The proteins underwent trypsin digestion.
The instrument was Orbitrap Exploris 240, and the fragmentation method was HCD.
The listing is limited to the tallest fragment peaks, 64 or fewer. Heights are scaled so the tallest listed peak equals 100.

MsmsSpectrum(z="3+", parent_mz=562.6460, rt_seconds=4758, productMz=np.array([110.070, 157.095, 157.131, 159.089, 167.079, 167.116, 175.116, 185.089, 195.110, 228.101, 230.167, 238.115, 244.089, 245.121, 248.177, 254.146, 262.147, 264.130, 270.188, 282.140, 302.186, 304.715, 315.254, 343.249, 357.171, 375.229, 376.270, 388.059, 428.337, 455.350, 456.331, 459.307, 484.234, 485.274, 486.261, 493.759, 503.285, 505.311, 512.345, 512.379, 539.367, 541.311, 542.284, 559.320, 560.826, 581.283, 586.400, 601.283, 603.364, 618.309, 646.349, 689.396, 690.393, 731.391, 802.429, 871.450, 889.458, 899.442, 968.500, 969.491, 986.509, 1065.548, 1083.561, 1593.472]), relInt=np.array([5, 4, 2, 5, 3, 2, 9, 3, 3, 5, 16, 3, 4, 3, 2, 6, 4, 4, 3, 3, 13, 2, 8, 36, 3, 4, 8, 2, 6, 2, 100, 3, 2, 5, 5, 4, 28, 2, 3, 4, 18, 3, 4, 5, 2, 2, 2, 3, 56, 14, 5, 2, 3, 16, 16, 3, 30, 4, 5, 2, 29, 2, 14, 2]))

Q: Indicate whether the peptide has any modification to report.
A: Yes, modified as follows: a TMT 6/10/11-plex tag on the N-terminus and oxidation on M3.

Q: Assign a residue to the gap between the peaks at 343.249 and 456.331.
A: The spacing comes out at 113.082. That corresponds to leucine or isoleucine (L/I), residue mass 113.084.

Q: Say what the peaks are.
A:
y1 175.116
y2 262.147
y3 375.229
y4 503.285
y5 618.309
y6 731.391
y7 802.429
y8 889.458
y9 986.509
y9^2 493.759
y10 1083.561
y10^2 542.284
b1 343.249
b2 456.331
b3 603.364
y2-NH3 245.121
y4-H2O 485.274
y4-NH3 486.261
y5-NH3 601.283
y8-H2O 871.450
y9-H2O 968.500
y9-NH3 969.491
y10-H2O 1065.548
b3-CH4SO 539.367
a1 315.254
a2 428.337
precursor-CH4SO^3 541.311
int(PS-CO) 157.095
int(PS-H2O) 167.079
int(PP-CO) 167.116
int(PS) 185.089
int(PP) 195.110
int(DQ) 244.089
int(PPS-H2O) 264.130
int(PPS) 282.140
int(LDQ) 357.171
int(PSALD) 484.234
int(PPSALD) 581.283
cleaved tag 230.167

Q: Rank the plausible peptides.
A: (+229.16)-IIM(+15.99)PPSALDQLSR
Match confidence: almost certain, 99%
Also possible: -